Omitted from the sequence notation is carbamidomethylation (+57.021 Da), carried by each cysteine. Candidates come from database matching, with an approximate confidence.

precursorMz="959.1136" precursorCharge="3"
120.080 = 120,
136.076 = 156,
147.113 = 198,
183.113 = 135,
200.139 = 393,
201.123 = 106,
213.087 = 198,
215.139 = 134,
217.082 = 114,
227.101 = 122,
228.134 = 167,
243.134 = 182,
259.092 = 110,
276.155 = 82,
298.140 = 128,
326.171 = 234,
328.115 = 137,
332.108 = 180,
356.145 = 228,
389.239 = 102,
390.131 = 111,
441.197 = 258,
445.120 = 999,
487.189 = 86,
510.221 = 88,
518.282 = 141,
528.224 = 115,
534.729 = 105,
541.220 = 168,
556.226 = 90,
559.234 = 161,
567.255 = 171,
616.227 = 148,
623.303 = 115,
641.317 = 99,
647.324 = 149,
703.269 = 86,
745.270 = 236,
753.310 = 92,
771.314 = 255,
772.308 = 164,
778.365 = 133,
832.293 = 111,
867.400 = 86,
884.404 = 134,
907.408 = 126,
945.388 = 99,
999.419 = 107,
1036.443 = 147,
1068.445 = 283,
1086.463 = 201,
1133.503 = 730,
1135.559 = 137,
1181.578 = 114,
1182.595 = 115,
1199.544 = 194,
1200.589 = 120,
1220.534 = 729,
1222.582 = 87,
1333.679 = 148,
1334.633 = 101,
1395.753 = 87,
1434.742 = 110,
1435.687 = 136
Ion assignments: 147.113 = y1; 276.155 = y2; 389.239 = y3; 518.282 = y4; 647.324 = y5; 778.365 = y6; 907.408 = y7; 1036.443 = y8; 1133.503 = y9; 567.255 = y9++; 1220.534 = y10; 228.134 = b2; 559.234 = b5; 771.314 = b7; 884.404 = b8; 999.419 = b9; 1086.463 = b10; 1199.544 = b11; 298.140 = b3-NH3; 541.220 = b5-H2O; 753.310 = b7-H2O; 1068.445 = b10-H2O; 200.139 = a2; 183.113 = int SL-H2O; 201.123 = int SL; 213.087 = int DP; 215.139 = int TL; 217.082 = int SE; 227.101 = int PE; 243.134 = int LE; 259.092 = int EE; 326.171 = int PDI; 328.115 = int DPD; 332.108 = int SED; 356.145 = int PEE; 390.131 = int EEM; 441.197 = int DPDI; 616.227 = int PEEME; 641.317 = int PDIDSL; 745.270 = int PEEMEE
ID: QVSEDPDIDSLLETLSPEEMEELEK
How sure: 99%
Other candidates: none found
Modifications: none
Formula: C121H195N27O51S
Bond coverage: 17 of 24
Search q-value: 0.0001
Source protein: Leiomodin-1 (LMOD1, P29536)
Neutral mass: 2874.319 Da

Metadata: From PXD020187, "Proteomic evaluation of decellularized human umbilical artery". The biological source of the sample is Homo sapiens. Experimental condition: material: umbilical artery; treatment: native (not decellularized). enzyme=trypsin. Precursors were fragmented using HCD; instrument: LTQ.